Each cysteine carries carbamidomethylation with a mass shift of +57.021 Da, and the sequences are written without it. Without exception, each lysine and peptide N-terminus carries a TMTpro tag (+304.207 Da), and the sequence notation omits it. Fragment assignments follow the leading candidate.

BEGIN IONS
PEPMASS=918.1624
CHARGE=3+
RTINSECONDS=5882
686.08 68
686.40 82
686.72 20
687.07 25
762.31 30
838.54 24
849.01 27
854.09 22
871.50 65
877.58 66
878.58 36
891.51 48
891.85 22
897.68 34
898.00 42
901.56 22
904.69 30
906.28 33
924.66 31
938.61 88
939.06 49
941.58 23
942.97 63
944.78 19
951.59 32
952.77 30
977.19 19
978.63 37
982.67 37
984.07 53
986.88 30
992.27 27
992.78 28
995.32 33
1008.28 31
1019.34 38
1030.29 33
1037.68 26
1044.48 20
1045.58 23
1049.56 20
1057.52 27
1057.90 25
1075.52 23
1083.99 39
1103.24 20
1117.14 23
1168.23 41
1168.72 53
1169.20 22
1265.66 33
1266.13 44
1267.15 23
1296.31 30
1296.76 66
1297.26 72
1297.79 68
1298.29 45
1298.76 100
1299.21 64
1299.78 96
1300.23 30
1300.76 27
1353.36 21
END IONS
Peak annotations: y7 = 871.50 | y8 = 1057.52 | y11²⁺ = 838.54 | y13²⁺ = 938.61 | y15²⁺ = 1045.58 | y18²⁺ = 1168.23 | b5 = 762.31 | b6 = 877.58 | b12²⁺ = 941.58 | a8 = 1049.56 | b6 iso1 = 878.58
Best candidate: IMGGVDAEEGKWPWQVSVR - 90%
Modifications: only the fixed ones
Calculated mass: 2751.4664 Da
Precursor mass error: -0.4 ppm
Intensity explained: 18%
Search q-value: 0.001
Stretches of unproven order: M2-G4, A7-E8, E9-K11, P13-R19

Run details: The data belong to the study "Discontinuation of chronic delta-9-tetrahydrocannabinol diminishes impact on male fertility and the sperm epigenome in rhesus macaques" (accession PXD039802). Source species: Macaca mulatta. Seminal fluid proteins digested on S-Trap micro with trypsin, labelled with TMTpro 18-plex in two plexes with pooled references; 2D reversed-phase fractionation (20 fractions), 140-min LC, Orbitrap Fusion SPS-MS3. Recorded for this sample: run type: fraction series; material: seminal fluid; mixed conditions: pre-THC, moderate THC, heavy THC and post-discontinuation samples plus pooled reference. Proteins were digested with trypsin. Recorded on Orbitrap Fusion. Fragments were measured at unit resolution, so match them within 0.5 m/z.